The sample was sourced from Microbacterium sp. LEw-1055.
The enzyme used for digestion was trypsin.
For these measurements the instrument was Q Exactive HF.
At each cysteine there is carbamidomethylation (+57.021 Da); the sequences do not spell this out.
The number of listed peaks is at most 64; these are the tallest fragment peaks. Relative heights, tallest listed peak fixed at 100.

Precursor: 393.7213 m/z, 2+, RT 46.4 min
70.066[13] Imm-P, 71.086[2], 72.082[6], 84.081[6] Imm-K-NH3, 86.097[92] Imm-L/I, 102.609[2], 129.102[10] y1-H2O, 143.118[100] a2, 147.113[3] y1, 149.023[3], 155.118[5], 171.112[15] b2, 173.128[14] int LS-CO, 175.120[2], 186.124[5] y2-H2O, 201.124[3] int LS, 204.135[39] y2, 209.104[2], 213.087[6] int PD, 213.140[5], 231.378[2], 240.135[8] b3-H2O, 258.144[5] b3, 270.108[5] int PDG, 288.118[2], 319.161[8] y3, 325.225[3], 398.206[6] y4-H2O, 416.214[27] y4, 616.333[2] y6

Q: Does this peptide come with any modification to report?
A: No.

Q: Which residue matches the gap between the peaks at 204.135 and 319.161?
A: Gap of 115.026 observed, consistent with residue mass 115.027 for aspartate (D).

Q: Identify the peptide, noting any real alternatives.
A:
1. GLSLPDGK (confident)

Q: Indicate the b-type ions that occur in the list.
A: b2 and b3.